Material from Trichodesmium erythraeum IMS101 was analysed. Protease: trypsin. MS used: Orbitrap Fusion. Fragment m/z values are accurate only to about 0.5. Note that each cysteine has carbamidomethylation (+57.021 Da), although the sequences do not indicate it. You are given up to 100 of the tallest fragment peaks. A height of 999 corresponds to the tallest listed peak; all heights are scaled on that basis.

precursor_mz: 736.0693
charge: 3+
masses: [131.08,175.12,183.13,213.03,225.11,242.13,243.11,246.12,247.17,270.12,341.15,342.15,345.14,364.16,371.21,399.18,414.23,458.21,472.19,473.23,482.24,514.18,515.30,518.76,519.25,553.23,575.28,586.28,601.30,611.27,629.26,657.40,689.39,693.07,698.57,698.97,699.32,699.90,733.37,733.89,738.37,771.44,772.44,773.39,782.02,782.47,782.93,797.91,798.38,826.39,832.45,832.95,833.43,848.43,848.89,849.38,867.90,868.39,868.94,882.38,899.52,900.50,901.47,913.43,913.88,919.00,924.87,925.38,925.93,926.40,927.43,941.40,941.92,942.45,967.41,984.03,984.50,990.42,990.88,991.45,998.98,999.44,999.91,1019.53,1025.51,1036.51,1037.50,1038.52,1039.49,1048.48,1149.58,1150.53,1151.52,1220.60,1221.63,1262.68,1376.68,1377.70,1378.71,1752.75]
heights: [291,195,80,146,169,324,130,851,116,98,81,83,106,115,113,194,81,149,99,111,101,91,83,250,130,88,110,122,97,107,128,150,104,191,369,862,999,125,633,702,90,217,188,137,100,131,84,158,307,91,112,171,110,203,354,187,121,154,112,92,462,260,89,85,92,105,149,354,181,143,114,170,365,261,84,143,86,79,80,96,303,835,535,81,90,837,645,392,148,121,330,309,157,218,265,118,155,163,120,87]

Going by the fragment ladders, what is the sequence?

The neutral mass calculated from the precursor m/z 736.0693 and charge 3+ is 2205.186 Da.

The y series is read from the C-terminus and starts from water plus a proton (19.018):
y1 175.12: +156.10 = R
y3 345.14: +170.02 = a gap that could be A + V, or G + L/I
y4 473.23: +128.09 = K/Q
y5 586.28: +113.05 = L/I
y6 657.40: +71.12 = A
y7 771.44: +114.04 = N
y8 899.52: +128.08 = K/Q
y9 1036.51: +136.99 = H
y10 1149.58: +113.07 = L/I
y11 1262.68: +113.10 = L/I
y12 1376.68: +114.00 = N
Taking the last y ion from MH+ leaves 829.51 = a gap of unknown composition

Stepping through the b ions from the N-terminus, beginning from a proton (1.007):
b2 242.13: +241.12 = a gap that could be K/Q + L/I
b3 371.21: +129.08 = E
b4 472.19: +100.98 = T

Given the precursor mass, the b ion at 472.19 and the y ion at 1376.68 break bonds that are 358.33 apart: a gap of unknown composition

So far the sequence reads <241.12>ET<358.33>NLLH(K/Q)NAL(K/Q)<170.02>R, with masses in place of the unread parts. L is written for L/I.

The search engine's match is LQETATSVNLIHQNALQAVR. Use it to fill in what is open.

LQ accounts for the 241.12 gap (calc. 241.143).
ATSV accounts for the 358.33 gap (calc. 358.185).
AV accounts for the 170.02 gap (calc. 170.106).
The peptide's calculated mass is 2205.187 Da.

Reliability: 99%
Ions assigned: 175.12 [y1] | 345.14 [y3] | 473.23 [y4] | 586.28 [y5] | 657.40 [y6] | 771.44 [y7] | 899.52 [y8] | 1036.51 [y9] | 518.76 [y9²⁺] | 1149.58 [y10] | 575.28 [y10²⁺] | 1262.68 [y11] | 1376.68 [y12] | 689.39 [y12²⁺] | 738.37 [y13²⁺] | 782.02 [y14²⁺] | 832.95 [y15²⁺] | 868.39 [y16²⁺] | 919.00 [y17²⁺] | 698.57 [y19³⁺] | 242.13 [b2] | 371.21 [b3] | 472.19 [b4] | 967.41 [b18²⁺] | 882.38 [y8-NH3] | 1019.53 [y9-NH3] | 225.11 [b2-NH3] | 900.50 [y8 isotope] | 1037.50 [y9 isotope] | 1377.70 [y12 isotope]